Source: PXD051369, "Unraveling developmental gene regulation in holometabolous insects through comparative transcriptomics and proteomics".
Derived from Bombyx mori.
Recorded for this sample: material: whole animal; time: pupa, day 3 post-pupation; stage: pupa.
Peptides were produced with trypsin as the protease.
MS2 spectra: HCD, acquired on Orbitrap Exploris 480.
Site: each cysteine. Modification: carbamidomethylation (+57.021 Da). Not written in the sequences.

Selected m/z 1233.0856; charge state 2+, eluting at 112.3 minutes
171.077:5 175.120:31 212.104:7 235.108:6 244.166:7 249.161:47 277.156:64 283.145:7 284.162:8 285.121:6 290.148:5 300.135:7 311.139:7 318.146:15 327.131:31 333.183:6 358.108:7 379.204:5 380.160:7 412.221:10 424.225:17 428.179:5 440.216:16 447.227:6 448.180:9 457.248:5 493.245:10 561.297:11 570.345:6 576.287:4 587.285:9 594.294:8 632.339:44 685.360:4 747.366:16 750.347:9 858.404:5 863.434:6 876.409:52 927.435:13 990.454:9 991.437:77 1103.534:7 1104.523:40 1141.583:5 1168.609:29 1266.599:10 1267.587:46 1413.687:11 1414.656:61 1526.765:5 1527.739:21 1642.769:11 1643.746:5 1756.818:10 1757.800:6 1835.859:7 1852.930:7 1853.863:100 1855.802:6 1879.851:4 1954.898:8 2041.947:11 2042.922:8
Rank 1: LYFSTPNDIFYIN[Deamidated]EDAGTLDR
Match confidence: secure
PTMs: deamidation on N13
Calculated mass: 2464.1434 Da
Error: +5.4 ppm
Bonds covered: 17 of 20
Source protein: Ommochrome-binding protein-like (A0A8R2QZG2)
Residues: 228-248
Measured neutral mass: 2464.157 Da
Fragment annotation:
171.077 5 ?
175.120 31 y_1+
212.104 7 int(PN)
235.108 6 int(FS)
244.166 7 ?
249.161 47 a_2+
277.156 64 b_2+
283.145 7 int(YF-CO)
284.162 8 ?
285.121 6 ?
290.148 5 y_2+
300.135 7 ?
311.139 7 int(YF)
318.146 15 ?
327.131 31 int(PND)
333.183 6 ?
358.108 7 ?
379.204 5 ?
380.160 7 ?
412.221 10 ?
424.225 17 b_3+
428.179 5 int(TPND)
440.216 16 int(PNDI)
447.227 6 ?
448.180 9 ?
457.248 5 ?
493.245 10 b_4-H2O+
561.297 11 y_5+
570.345 6 ?
576.287 4 ?
587.285 9 int(PNDIF)
594.294 8 b_5-H2O+
632.339 44 y_6+
685.360 4 ?
747.366 16 y_7+
750.347 9 int(PNDIFY)
858.404 5 y_8-H2O+
863.434 6 ?
876.409 52 y_8+
927.435 13 y_16++
990.454 9 ?
991.437 77 y_9+
1103.534 7 ?
1104.523 40 y_10+
1141.583 5 ?
1168.609 29 ?
1266.599 10 ?
1267.587 46 y_11+
1413.687 11 ?
1414.656 61 y_12+
1526.765 5 ?
1527.739 21 y_13+
1642.769 11 y_14+
1643.746 5 ?
1756.818 10 y_15+
1757.800 6 ?
1835.859 7 y_16-H2O+
1852.930 7 ?
1853.863 100 y_16+
1855.802 6 ?
1879.851 4 ?
1954.898 8 y_17+
2041.947 11 y_18+
2042.922 8 ?